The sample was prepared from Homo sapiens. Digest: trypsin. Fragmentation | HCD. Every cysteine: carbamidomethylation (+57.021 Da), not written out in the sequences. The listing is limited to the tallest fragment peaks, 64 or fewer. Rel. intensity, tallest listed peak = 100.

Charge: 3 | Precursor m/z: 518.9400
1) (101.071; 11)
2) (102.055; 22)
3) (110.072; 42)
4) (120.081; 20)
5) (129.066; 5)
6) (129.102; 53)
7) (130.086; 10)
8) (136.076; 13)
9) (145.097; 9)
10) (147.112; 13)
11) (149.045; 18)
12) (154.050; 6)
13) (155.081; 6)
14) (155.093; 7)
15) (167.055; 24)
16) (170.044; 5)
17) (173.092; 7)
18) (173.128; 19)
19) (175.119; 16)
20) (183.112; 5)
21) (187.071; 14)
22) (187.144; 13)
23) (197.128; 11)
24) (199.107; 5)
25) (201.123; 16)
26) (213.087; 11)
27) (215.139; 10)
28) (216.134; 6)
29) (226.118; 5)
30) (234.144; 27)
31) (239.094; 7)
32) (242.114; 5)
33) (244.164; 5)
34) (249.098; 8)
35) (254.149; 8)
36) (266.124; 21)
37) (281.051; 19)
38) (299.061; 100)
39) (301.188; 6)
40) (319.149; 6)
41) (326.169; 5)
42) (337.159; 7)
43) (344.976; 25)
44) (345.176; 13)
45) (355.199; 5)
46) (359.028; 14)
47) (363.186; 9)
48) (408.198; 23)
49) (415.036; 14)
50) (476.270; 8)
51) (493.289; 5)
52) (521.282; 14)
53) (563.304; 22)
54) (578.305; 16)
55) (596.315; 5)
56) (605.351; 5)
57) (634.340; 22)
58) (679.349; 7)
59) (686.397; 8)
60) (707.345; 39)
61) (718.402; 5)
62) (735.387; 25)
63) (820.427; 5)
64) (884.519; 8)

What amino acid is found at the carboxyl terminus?
That is lysine (K).

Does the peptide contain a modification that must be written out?
No modifications to list.

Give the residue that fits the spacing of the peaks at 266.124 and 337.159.
Subtraction gives 71.035, which matches the residue mass of alanine (A) (71.037).

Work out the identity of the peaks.
* 129.102 = y1-H2O
* 110.072 = imm H
* 707.345 = b7
* 234.144 = y2
* 735.387 = y7
* 408.198 = b4
* 563.304 = y5
* 102.055 = imm E
* 634.340 = y6
* 266.124 = b2
* 578.305 = b6
* 521.282 = b5
* 147.112 = y1
* 345.176 = y3-H2O
* 101.071 = imm Q
* 130.086 = y1-NH3
* 363.186 = y3
* 249.098 = b2-NH3
* 476.270 = y4
* 173.092 = y3-H2O^2+
* 337.159 = b3
* 679.349 = a7
* 319.149 = b3-H2O
* 216.134 = y2-H2O
* 820.427 = b8
* 493.289 = a5

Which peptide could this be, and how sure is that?
1. HQAALGELTASLESK: 99%

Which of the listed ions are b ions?
b2, b3, b4, b5, b6, b7 and b8.

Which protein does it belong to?
Pericentrin (PCNT, O95613), residues 923 to 937.

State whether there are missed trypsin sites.
Zero.

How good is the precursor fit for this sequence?
Error -4.3 ppm vs. calculated m/z 518.9423.